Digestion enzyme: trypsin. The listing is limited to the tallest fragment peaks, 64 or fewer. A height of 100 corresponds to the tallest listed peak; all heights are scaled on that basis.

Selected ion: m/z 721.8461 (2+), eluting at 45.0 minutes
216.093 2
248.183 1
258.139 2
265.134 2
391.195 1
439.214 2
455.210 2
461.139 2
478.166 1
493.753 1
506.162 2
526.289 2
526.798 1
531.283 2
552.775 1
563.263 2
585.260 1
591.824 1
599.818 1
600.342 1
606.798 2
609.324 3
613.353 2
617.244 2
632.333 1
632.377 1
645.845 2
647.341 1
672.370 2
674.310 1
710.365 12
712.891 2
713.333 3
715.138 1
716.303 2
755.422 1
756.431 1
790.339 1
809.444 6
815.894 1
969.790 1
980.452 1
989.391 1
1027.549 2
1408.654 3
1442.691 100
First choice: C[+39.9949]TFNKVTGLYEK 0.75
Measured neutral mass: 1441.678 Da
Fragment matches:
precursor+	1442.691
y6+	710.365
y7+	809.444
precursor-NH3++	713.333
y5+	609.324
b4+	506.162
b6-NH3+	716.303
b5-NH3+	617.244
y9++	526.289
y2-H2O+	258.139
y3+	439.214
y10++	599.818